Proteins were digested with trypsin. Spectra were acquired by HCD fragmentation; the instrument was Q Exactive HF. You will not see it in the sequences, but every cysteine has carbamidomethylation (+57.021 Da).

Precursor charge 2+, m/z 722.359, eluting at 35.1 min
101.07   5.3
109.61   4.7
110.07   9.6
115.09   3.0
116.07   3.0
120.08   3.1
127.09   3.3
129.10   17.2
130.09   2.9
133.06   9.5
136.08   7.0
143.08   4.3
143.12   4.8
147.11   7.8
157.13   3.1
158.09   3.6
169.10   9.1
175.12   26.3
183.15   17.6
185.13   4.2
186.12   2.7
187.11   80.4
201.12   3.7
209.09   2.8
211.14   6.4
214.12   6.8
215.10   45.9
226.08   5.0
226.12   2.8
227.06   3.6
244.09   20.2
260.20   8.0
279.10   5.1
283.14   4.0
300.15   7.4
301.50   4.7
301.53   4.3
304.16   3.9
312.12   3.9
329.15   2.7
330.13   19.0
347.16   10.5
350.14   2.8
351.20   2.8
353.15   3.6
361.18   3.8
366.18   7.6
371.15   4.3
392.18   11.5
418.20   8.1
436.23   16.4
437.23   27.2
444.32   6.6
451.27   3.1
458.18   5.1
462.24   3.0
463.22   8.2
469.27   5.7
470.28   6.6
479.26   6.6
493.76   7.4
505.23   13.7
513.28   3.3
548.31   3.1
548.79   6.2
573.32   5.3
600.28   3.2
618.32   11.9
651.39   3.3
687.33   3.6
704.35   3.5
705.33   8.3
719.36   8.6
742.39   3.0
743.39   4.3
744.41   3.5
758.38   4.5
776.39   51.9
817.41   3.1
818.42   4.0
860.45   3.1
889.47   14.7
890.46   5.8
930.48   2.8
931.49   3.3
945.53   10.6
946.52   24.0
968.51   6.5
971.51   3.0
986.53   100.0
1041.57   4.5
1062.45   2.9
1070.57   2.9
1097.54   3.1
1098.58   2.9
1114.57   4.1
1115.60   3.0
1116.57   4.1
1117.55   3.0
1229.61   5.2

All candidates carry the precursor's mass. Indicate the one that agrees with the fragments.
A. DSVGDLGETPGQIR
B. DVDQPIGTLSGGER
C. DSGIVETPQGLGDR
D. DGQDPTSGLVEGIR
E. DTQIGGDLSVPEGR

Candidate B: DVDQPIGTLSGGER. Matching the b and y ions to the spectrum gives 1 for A, 16 for B, 3 for C, 1 for D and 2 for E.

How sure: very high, 99%
Peak assignments: imm. Q = 101.07, y1-NH3 = 158.09, y1 = 175.12, PI-CO internal = 183.15, a2 = 187.11, LS internal = 201.12, PI internal = 211.14, b2 = 215.10, QP internal = 226.12, DQ internal = 244.09, y2 = 304.16, b3-H2O = 312.12, b3 = 330.13, y3 = 361.18, y4 = 418.20, y9-H2O^2+ = 436.23, b4 = 458.18, y10^2+ = 493.76, y5 = 505.23, y11-H2O^2+ = 548.79, y6 = 618.32, y7 = 719.36, y8-H2O = 758.38, y8 = 776.39, y9 = 889.47, y10-H2O = 968.51, y10 = 986.53, y11-NH3 = 1097.54, y11 = 1114.57, y12 = 1229.61